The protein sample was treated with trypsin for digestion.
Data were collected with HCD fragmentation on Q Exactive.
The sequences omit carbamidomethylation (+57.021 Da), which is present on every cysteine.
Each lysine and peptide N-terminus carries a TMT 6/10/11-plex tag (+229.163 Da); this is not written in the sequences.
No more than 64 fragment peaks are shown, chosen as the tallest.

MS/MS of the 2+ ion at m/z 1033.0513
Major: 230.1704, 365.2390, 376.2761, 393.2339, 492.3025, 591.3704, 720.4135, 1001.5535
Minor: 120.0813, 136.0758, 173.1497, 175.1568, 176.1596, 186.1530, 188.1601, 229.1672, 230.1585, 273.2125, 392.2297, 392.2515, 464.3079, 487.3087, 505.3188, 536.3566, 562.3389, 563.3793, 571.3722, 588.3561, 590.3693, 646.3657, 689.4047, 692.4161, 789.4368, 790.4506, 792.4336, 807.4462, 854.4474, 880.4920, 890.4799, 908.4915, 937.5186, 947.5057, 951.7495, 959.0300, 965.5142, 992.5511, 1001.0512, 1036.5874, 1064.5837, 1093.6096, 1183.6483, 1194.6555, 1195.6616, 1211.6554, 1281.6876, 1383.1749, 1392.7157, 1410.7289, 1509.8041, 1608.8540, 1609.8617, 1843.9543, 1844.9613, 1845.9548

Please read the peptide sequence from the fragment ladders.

With m/z 1033.0513 and charge 2+, the precursor has a neutral mass of 2064.088 Da.

The y series goes from the C-terminus, and its starting value is water plus a proton (19.018):
y1 376.2761: +357.2583 = K(+229.16)
y2 505.3188: +129.0427 = E
y? 854.4474: +349.1286 = a mass that would fit W + Y
What is left from the last y ion to MH+: 1210.65 = an open gap

b series (read from the N-terminus; start 1.007, a proton):
b1 393.2339: +392.2266 = Y with the terminal +229.16
b2 492.3025: +99.0686 = V
b3 591.3704: +99.0679 = V
b4 720.4135: +129.0431 = E
b5 807.4462: +87.0327 = S
b6 908.4915: +101.0453 = T
b7 965.5142: +57.0227 = G
b8 1064.5837: +99.0695 = V
b9 1211.6554: +147.0717 = F

Combined: YVVESTGVF<349.1286>EK. These steps give only the mass of each gap.

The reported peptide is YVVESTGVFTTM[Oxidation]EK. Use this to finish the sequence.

Gap 349.1286 -> TTM[Oxidation] (349.131)
Total: 2064.085 Da calculated, 2064.088 Da from the precursor.

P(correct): 99%
Explained peaks:
376.2761 → y1
505.3188 → y2
854.4474 → y5
393.2339 → b1
492.3025 → b2
591.3704 → b3
720.4135 → b4
807.4462 → b5
908.4915 → b6
965.5142 → b7
1064.5837 → b8
1211.6554 → b9
487.3087 → y2-H2O
588.3561 → y3-CH4SO
689.4047 → y4-CH4SO
790.4506 → y5-CH4SO
1093.6096 → y8-CH4SO
1194.6555 → y9-CH4SO
1281.6876 → y10-CH4SO
1410.7289 → y11-CH4SO
1509.8041 → y12-CH4SO
789.4368 → b5-H2O
890.4799 → b6-H2O
947.5057 → b7-H2O
365.2390 → a1
464.3079 → a2
563.3793 → a3
692.4161 → a4
937.5186 → a7
1036.5874 → a8
1001.0512 → precursor-CH4SO 2+
120.0813 → F immonium
136.0758 → Y immonium
230.1704 → cleaved tag
1001.5535 → precursor-CH4SO 2+ M+1
1195.6616 → y9-CH4SO M+1